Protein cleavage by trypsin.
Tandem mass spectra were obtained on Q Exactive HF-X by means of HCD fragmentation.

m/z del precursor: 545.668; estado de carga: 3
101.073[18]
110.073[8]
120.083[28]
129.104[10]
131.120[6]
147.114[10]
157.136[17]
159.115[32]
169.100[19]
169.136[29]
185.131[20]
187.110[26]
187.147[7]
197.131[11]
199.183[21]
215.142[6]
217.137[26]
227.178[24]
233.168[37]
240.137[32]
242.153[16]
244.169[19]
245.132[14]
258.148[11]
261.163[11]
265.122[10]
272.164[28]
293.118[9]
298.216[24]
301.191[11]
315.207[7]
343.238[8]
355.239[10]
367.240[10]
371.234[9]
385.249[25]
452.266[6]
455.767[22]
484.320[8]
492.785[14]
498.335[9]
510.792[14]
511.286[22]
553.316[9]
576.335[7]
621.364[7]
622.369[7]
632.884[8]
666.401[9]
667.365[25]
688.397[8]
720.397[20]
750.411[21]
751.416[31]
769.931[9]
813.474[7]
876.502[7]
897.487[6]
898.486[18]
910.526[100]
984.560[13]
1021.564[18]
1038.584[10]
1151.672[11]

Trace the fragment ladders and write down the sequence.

The precursor has m/z 545.668 and charge 3+, which gives a neutral mass of 1633.982 Da.

Here is the y series, read from the C-terminus and starting from water plus a proton (19.018):
y1 147.114: +128.096 = K
y2 244.169: +97.055 = P
y3 315.207: +71.038 = A
y4 452.266: +137.059 = H
y5 553.316: +101.050 = T
y6 666.401: +113.085 = L/I
y7 813.474: +147.073 = F
y8 910.526: +97.052 = P
y9 1038.584: +128.058 = Q
y10 1151.672: +113.088 = L/I
Whole peptide (MH+) minus the last y ion: 483.32 = a gap, not read here

b series read N-terminus first; origin at a proton (1.007):
b2 187.110: +186.103 = maybe S + V; order not shown
b3 258.148: +71.038 = A
b4 371.234: +113.086 = L/I
b5 484.320: +113.086 = L/I

Reading, N- to C-terminus: (186.103 Da)ALLLQPFLTHAPK (unresolved stretches are given as masses). Any L could be I.

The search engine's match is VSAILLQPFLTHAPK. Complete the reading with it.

- VS: calculated 186.100, observed 186.103
Total: 1633.956 Da calculated, 1633.982 Da from the precursor.

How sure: 99%
Identified fragments:
910.526,y8
233.168,FL-CO internal
240.137,b3-H2O
159.115,a2
120.083,Imm-F
272.164,SAI internal
217.137,PF-CO internal
187.110,b2
667.365,PFLTHA internal
385.249,SAIL internal
227.178,IL internal
298.216,AIL internal
511.286,y9-NH3 2+
455.767,y8 2+
199.183,IL-CO internal
185.131,AI internal
244.169,y2
169.100,b2-H2O
101.073,Imm-Q
1021.564,y9-NH3
157.136,AI-CO internal
242.153,LQ internal
510.792,y9-H2O 2+
245.132,PF internal
1151.672,y10
261.163,FL internal
258.148,b3
197.131,LT-H2O internal
147.114,y1
1038.584,y9
129.104,y1-H2O
355.239,LLQ internal
553.316,y5
666.401,y6
371.234,b4
484.320,b5
632.884,y11 2+
343.238,a4
110.073,Imm-H
576.335,y10 2+
813.474,y7
187.147,LT-CO internal
315.207,y3
452.266,y4
215.142,LT internal